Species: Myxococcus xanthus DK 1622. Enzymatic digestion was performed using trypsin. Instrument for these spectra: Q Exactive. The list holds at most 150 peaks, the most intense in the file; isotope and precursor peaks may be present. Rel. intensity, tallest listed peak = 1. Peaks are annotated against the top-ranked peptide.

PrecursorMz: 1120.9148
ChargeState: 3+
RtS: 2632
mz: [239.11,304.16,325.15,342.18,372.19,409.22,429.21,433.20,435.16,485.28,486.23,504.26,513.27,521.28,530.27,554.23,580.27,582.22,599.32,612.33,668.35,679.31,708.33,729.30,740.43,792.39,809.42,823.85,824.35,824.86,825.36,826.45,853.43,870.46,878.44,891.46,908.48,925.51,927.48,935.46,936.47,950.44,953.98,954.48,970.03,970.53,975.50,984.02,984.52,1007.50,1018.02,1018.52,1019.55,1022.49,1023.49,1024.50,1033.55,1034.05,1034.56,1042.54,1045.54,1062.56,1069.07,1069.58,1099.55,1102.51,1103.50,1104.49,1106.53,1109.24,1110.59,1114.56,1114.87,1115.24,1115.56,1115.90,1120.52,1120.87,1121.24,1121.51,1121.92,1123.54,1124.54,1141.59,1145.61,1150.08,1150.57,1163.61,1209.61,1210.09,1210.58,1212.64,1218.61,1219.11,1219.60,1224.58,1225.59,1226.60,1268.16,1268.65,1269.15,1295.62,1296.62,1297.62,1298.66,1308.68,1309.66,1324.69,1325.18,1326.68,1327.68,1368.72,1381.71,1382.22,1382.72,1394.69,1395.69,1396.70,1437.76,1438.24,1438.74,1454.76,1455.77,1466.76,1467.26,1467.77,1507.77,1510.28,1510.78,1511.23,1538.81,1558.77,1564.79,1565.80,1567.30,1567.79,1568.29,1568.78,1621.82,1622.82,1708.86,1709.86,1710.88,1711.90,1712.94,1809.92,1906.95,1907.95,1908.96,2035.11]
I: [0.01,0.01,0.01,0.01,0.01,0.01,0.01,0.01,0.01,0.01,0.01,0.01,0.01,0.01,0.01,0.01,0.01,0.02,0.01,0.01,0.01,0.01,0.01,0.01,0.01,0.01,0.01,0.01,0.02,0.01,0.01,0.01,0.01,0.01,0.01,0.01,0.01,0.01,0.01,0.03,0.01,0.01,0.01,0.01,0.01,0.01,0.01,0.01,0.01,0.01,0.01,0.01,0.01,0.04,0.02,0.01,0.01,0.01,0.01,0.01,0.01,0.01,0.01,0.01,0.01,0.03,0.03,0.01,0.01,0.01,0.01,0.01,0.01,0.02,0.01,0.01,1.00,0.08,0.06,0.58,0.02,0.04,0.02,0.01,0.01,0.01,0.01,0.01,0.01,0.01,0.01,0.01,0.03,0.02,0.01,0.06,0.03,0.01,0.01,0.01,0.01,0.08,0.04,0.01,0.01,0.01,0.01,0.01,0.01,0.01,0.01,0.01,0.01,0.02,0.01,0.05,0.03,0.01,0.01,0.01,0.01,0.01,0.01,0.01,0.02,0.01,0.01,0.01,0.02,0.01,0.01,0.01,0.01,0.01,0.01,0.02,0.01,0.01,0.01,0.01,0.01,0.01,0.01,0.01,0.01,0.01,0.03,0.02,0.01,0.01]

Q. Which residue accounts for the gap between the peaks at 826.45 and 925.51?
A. Peak-to-peak difference 99.06; matches valine (V), residue mass 99.07.

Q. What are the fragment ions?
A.
304.16,y2 +ER
433.20,y3 +E
580.27,y4 +F
708.33,y5 +Q
878.44,y7 +GL
935.46,y8 +G
1022.49,y9 +S
1123.54,y10 +T
1224.58,y11 +T
1295.62,y12 +A
1394.69,y13 +V
1507.77,y14 +I
1564.79,y15 +G
1621.82,y16 +G
1708.86,y17 +S
1809.92,y18 +T
1906.95,y19 +P
953.98,y19^2+
1018.02,y20^2+ +K
1099.55,y21^2+ +Y
1150.08,y22^2+ +T
1218.61,y23^2+ +H
1268.16,y24^2+ +V
1324.69,y25^2+ +L
1381.71,y26^2+ +N
1438.24,y27^2+ +L
1466.76,y28^2+ +G
1510.28,y29^2+ +S
1567.30,y30^2+ +N
342.18,b3 +NLN
429.21,b4 +S
486.23,b5 +G
599.32,b6 +L
826.45,b8 +NL
925.51,b9 +V
1062.56,b10 +H
1163.61,b11 +T
1326.68,b12 +Y
1454.76,b13 +K
870.46,b16^2+ +PTS
927.48,b18^2+ +GG
984.02,b19^2+ +I
1033.55,b20^2+ +V
1069.07,b21^2+ +A
1209.61,y23-H2O^2+
1210.09,y23-NH3^2+
1558.77,y30-NH3^2+
325.15,b3-NH3
809.42,b8-NH3
908.48,b9-NH3
1045.54,b10-NH3
1145.61,b11-H2O
1308.68,b12-H2O
1309.66,b12-NH3
1437.76,b13-NH3
975.50,b19-NH3^2+
1110.59,b22-H2O^2+
1382.22,b28-H2O^2+
1115.24,parent-NH3^3+
239.11,HT internal
372.19,LNSG internal
513.27,PTSGGI internal
530.27,HTYK internal
954.48,y19^2+ 13C
984.52,b19^2+ 13C
1018.52,y20^2+ 13C
1023.49,y9 13C
1024.50,y9 13C2
1034.05,b20^2+ 13C
1124.54,y10 13C
1150.57,y22^2+ 13C
1219.11,y23^2+ 13C
1219.60,y23^2+ 13C2
1225.59,y11 13C
1226.60,y11 13C2
1296.62,y12 13C
1297.62,y12 13C2
1325.18,y25^2+ 13C
1327.68,b12 13C
1382.72,b28-H2O^2+ 13C
1395.69,y13 13C
1396.70,y13 13C2
1438.74,y27^2+ 13C
1455.77,b13 13C
1467.26,y28^2+ 13C
1467.77,y28^2+ 13C2
1510.78,y29^2+ 13C
1565.80,y15 13C
1567.79,y30^2+ 13C
1568.29,y30^2+ 13C2
1568.78,y30^2+ 13C3
1622.82,y16 13C
1709.86,y17 13C
1710.88,y17 13C2
1907.95,y19 13C
1908.96,y19 13C2

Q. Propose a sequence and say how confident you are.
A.
#1 NLNSGLNLVHTYKPTSGGIVATTSGGLQFEER - near certain

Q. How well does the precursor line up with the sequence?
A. We calculate m/z 1120.9109, so the error is +3.4 ppm.

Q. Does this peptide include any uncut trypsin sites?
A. None were missed.

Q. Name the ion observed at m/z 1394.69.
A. The ion observed at m/z 1394.69 is y13. It represents the last 13 residues (VATTSGGLQFEER), charge 1+.

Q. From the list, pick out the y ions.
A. y2, y3, y4, y5, y7, y8, y9, y10, y11, y12, y13, y14, y15, y16, y17, y18, y19, y20, y21, y22, y23, y24, y25, y26, y27, y28, y29 and y30.